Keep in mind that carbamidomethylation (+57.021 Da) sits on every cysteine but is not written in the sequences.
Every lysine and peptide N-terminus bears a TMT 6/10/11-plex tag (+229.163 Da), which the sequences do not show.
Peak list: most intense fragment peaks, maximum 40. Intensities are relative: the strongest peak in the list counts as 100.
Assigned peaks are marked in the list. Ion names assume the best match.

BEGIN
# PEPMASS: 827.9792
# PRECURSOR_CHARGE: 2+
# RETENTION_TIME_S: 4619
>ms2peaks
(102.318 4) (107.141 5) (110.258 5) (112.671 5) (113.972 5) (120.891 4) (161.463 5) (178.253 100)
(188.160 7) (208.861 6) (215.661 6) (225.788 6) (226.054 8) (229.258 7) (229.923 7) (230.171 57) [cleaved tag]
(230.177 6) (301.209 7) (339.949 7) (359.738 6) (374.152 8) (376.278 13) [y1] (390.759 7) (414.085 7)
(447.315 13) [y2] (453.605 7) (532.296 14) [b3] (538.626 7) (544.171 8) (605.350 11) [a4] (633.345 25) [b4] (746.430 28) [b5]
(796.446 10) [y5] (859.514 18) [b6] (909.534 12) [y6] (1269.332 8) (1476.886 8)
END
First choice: SSQTLLYGEAK
How sure: firm, 99%
Next best: none close
Modifications: only the fixed ones
Molecular formula: C68[13C]8H125N15[15N]2O23
Bond coverage: 6 of 10
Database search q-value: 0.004
From protein: Putative zinc-finger domain-containing protein (Dhaf_3163, B8G1D3)
Residues: 303-313
Species: Desulfitobacterium hafniense
Precursor neutral mass: 1653.944 Da
Stretches of unproven order: S1-Q3, Y7-E9

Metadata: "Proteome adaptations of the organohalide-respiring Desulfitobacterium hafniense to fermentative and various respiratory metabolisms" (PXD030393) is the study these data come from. The sample under study is from Desulfitobacterium hafniense DCB-2. Sample conditions: strain: DCB-2; material: cells; extract: OFF-Gel peptide fraction; fraction: 07. The proteins were cleaved with trypsin. Fragmentation: HCD; instrument: Orbitrap Fusion Lumos.